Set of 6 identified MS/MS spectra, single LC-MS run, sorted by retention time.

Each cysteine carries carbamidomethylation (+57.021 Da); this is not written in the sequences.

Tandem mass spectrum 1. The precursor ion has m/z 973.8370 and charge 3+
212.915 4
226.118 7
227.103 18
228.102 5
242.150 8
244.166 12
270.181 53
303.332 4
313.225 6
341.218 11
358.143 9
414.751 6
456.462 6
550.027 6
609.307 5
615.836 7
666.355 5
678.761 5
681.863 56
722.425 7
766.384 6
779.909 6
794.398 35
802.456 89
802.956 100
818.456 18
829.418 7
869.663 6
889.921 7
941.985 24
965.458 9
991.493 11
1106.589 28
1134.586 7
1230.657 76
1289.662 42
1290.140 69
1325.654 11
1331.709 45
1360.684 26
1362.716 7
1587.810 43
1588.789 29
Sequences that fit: {"VVAAPQRPGTEPQPEMPDTVLQSETLK picked at isotope +1": 0.90}
Monoisotopic mass: 2917.4855 Da | Source protein: Mitochondrial proton/calcium exchanger protein (LETM1, O95202)
Peak annotations: 226.118 [int PQ]; 227.103 [int EP]; 242.150 [int LQ]; 270.181 [b3]; 313.225 [a4]; 341.218 [b4]; 358.143 [int PEM]; 615.836 [y11++]; 666.355 [b13++]; 722.425 [b7]; 794.398 [y14++]; 802.456 [b8-NH3]; 818.456 [y7]; 1106.589 [b11]; 1230.657 [y11]; 1289.662 [y23++]; 1331.709 [b13]; 1360.684 [y25++]; 1587.810 [y14]

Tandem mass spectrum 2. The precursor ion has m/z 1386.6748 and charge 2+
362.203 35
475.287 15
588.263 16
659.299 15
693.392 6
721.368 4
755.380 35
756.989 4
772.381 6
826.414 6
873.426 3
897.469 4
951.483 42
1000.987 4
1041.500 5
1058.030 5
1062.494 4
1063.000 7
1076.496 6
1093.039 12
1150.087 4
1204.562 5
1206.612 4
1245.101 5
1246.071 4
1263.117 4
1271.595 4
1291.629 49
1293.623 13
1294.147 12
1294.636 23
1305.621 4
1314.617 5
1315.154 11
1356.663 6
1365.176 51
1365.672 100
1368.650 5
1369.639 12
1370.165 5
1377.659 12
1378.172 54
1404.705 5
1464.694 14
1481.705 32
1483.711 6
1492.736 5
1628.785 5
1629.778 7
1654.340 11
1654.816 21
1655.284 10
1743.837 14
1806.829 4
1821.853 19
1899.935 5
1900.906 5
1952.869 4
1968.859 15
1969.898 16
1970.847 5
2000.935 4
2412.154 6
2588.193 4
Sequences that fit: {"(+43.01)-TSENLALTGVDHSLPQDGSNAFISQK": 0.99}
Monoisotopic mass: 2771.3362 Da | Precursor error: -0.4 ppm | Source protein: Cyclin-T1 (CCNT1, O60563)
Peak annotations: 362.203 [y3]; 475.287 [y4]; 588.263 [b5]; 659.299 [b6]; 693.392 [y6]; 772.381 [b7]; 873.426 [b8]; 951.483 [y9]; 1000.987 [y19++]; 1093.039 [y21++]; 1206.612 [y23++]; 1291.629 [y12]; 1305.621 [y25-H2O++]; 1368.650 [b13]; 1377.659 [parent-H2O++]; 1378.172 [parent-NH3++]; 1404.705 [y13]; 1464.694 [b14-NH3]; 1481.705 [b14]; 1628.785 [y15]; 1629.778 [y15 13C]; 1743.837 [y16]; 1821.853 [b17]; 1899.935 [y18]; 2000.935 [y19]

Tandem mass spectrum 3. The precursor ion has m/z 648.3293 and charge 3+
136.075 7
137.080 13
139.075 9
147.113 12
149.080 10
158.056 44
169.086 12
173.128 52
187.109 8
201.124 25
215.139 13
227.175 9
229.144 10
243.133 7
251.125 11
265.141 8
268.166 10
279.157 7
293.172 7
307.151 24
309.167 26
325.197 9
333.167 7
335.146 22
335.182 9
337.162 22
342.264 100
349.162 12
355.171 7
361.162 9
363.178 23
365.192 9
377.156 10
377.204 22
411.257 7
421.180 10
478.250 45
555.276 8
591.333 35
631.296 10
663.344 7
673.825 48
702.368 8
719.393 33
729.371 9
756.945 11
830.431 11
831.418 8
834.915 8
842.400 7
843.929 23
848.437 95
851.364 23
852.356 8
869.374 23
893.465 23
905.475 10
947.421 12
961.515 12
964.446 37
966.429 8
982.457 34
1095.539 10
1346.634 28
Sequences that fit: {"(+43.01)-NVETHTGSLIEQLTTEK": 0.99}
Monoisotopic mass: 1941.9643 Da | Precursor error: +0.9 ppm | Source protein: Transcriptional repressor NF-X1 (NFX1, Q12986)
Peak annotations: 147.113 [y1]; 158.056 [b1]; 173.128 [int SL-CO]; 201.124 [int SL]; 215.139 [int LT]; 227.175 [int LI]; 243.133 [int IE]; 377.204 [y3]; 478.250 [y4]; 591.333 [y5]; 702.368 [y6-NH3]; 719.393 [y6]; 830.431 [y7-H2O]; 843.929 [y15++]; 848.437 [y7]; 851.364 [b8-H2O]; 869.374 [b8]; 893.465 [y16++]; 961.515 [y8]; 964.446 [b9-H2O]; 982.457 [b9]; 1095.539 [b10]

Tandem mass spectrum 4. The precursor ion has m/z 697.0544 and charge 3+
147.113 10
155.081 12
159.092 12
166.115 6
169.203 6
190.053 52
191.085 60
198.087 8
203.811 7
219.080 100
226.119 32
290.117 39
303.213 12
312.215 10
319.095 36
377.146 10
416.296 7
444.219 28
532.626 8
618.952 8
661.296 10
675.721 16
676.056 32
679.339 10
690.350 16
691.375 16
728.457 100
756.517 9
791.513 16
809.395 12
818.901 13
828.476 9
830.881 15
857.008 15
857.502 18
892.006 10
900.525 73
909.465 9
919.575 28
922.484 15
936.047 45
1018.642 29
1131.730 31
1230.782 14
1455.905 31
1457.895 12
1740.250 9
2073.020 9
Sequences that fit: {"M(+15.99)AASGAEPQVLVQYLVLRK": 0.99}
Monoisotopic mass: 2088.1401 Da | Precursor error: +0.6 ppm | Source protein: Putative peptidyl-tRNA hydrolase PTRHD1 (PTRHD1, Q6GMV3)
Peak annotations: 147.113 [y1]; 155.081 [b2-CH4SO]; 191.085 [a2]; 219.080 [b2]; 226.119 [b3-CH4SO]; 290.117 [b3]; 303.213 [y2]; 377.146 [b4]; 416.296 [y3]; 675.721 [parent-CH4SO+++]; 676.056 [parent-CH4SO+++ 13C]; 691.375 [parent-NH3+++]; 728.457 [y12++]; 791.513 [y6]; 857.008 [y15++]; 857.502 [y15++ 13C]; 892.006 [y16-NH3++]; 900.525 [y16++]; 919.575 [y7]; 936.047 [y17++]; 1018.642 [y8]; 1131.730 [y9]; 1230.782 [y10]; 1455.905 [y12]

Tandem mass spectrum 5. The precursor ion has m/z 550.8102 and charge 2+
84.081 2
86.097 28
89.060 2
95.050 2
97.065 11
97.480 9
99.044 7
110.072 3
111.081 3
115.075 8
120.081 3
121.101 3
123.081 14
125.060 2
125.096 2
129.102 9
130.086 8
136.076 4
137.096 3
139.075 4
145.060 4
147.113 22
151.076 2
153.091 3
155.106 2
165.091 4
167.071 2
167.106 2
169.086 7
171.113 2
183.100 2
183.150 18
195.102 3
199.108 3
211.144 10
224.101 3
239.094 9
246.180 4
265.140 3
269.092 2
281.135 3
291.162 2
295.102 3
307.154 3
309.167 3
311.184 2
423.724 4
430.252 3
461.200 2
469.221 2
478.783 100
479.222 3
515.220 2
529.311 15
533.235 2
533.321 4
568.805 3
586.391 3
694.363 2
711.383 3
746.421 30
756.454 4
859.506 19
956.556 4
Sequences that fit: {"(+43.01)-TPLCNLLVK": 0.99}
Monoisotopic mass: 1099.6060 Da | Precursor error: -0.1 ppm | Source protein: Protein C-mannosyl-transferase DPY19L1 (DPY19L1, Q2PZI1)
Peak annotations: 84.081 [immonium K-NH3]; 86.097 [immonium L/I]; 129.102 [y1-H2O]; 130.086 [y1-NH3]; 145.060 [b1]; 147.113 [y1]; 183.150 [int PL-CO]; 211.144 [int PL]; 224.101 [b2-H2O]; 246.180 [y2]; 430.252 [y7++]; 478.783 [y8++]; 515.220 [b4]; 586.391 [y5]; 711.383 [int PLCNLL]; 746.421 [y6]; 859.506 [y7]; 956.556 [y8]

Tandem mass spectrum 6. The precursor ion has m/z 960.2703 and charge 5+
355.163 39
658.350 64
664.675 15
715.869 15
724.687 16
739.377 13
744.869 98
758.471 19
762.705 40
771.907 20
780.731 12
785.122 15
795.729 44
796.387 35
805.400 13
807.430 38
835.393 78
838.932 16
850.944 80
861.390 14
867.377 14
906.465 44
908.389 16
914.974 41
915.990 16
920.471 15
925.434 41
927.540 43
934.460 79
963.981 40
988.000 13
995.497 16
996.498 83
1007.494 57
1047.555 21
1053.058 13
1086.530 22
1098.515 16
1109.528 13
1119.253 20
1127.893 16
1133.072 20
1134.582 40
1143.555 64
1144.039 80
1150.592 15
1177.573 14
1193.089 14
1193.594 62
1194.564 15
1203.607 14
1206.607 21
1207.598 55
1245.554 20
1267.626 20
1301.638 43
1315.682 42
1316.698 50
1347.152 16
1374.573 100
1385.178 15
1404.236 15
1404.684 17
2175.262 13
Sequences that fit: {"TFTSQHFVQTPNKPDVTNENVFCIYQSAINPPHYELIYQR picked at isotope +1": 0.85, "anything else": 0.15}
Monoisotopic mass: 4795.3129 Da | Source protein: Transmembrane protein 209 (TMEM209, Q96SK2)
Peak annotations: 658.350 [y10++]; 664.675 [y16+++]; 724.687 [b19+++]; 762.705 [b20+++]; 771.907 [y12++]; 795.729 [b21+++]; 807.430 [y13++]; 850.944 [y14++]; 906.465 [y15-NH3++]; 914.974 [y15++]; 988.000 [y16-NH3++]; 996.498 [y16++]; 1053.058 [y17++]; 1086.530 [b19++]; 1133.072 [y18++]; 1143.555 [b20++]; 1177.573 [b10]; 1193.089 [b21++]; 1193.594 [b31+++]; 1206.607 [y19++]; 1315.682 [y10]

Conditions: The sample is from Homo sapiens. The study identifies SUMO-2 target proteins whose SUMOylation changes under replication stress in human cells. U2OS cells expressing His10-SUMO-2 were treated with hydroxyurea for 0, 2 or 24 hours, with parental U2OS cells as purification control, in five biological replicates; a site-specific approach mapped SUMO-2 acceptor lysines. Conditions of this sample: strain: U2OS; extract: His10-SUMO-2 conjugate purification (denaturing). Digestion: trypsin. Dissociation method: HCD.